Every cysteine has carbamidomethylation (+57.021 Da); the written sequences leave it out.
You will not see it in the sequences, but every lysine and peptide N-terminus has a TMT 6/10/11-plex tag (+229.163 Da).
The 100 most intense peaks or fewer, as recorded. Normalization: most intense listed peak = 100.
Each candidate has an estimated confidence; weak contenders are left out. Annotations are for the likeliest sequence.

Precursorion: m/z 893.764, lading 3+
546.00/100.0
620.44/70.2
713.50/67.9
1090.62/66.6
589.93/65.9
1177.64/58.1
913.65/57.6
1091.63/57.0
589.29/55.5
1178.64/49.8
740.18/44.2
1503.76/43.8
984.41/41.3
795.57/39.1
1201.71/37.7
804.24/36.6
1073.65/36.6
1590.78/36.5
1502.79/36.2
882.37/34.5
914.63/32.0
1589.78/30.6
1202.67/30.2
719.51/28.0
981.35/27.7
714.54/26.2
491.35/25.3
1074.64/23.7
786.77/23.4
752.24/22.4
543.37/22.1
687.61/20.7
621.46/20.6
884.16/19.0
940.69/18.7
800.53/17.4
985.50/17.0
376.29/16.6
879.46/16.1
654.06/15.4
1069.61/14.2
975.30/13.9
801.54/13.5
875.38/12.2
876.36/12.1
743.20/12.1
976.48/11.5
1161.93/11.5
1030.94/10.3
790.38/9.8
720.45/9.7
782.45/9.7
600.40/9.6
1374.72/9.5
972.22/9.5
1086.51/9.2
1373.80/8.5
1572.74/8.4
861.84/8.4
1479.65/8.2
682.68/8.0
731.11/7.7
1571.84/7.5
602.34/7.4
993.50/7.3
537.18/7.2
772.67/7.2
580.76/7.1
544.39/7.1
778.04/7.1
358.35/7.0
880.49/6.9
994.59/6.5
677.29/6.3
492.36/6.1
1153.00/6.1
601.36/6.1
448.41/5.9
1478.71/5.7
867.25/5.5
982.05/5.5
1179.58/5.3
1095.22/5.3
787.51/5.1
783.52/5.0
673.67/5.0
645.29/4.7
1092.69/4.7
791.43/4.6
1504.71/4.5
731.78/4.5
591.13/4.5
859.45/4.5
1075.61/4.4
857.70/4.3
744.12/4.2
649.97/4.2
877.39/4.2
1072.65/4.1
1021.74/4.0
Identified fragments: y(1) (376.29); y(2) (491.35); y(2) M+1 (492.36); b(3) (543.37); b(3) M+1 (544.39); y(7)++ (546.00); y(8)++ (589.29); b(4) (600.40); y(3)-H2O (602.34); y(3) (620.44); y(3) M+1 (621.46); b(10)-H2O++ (649.97); y(9)++ (654.06); y(10)++ (682.68); b(11)++ (687.61); b(5) (713.50); b(5) M+1 (714.54); y(4) (719.51); y(4) M+1 (720.45); y(11)++ (740.18); b(12)-H2O++ (743.20); b(12)++ (752.24); b(6)-H2O (782.45); b(13)++ (795.57); b(6) (800.53); y(12)++ (804.24); y(5) (879.46); y(5) M+1 (880.49); y(13)++ (884.16); b(7) (913.65); b(7) M+1 (914.63); y(14)++ (940.69); b(16)-H2O++ (972.22); b(16)++ (981.35); y(15)++ (984.41); y(6) (993.50); b(17)-H2O++ (1021.74); b(17)++ (1030.94); y(7)-H2O (1072.65); b(8) (1073.65); b(8) M+1 (1074.64); y(7) (1090.62); y(7) M+1 (1091.63); b(18)++ (1095.22); y(19)++ (1161.93); y(8) (1177.64); y(8) M+1 (1178.64); b(9) (1201.71); b(9) M+1 (1202.67); b(11) (1373.80); y(11) (1478.71); b(12) (1502.79); b(13)-H2O (1571.84); b(13) (1589.78); b(13) M+1 (1590.78)
Rank 1: QGQGLSLCQN(deam)GESPNCVEDK
Probability correct: 0.90
PTMs: deamidation on N10
Explained intensity: 76%
Bonds covered: 18 of 19
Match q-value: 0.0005
Protein: Transcription factor IIIA (GTF3A, Q92664)
Residues: 335-354
Taxon: Homo sapiens
Measured neutral mass: 2678.270 Da
Order taken from the database: G2-Q3

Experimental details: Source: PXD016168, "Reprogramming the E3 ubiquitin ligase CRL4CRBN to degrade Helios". The sample was prepared from Homo sapiens. Protease: trypsin. MS instrument: Orbitrap Fusion Lumos | fragmentation: CID. Fragment masses are of low resolution, good to about 0.5 m/z.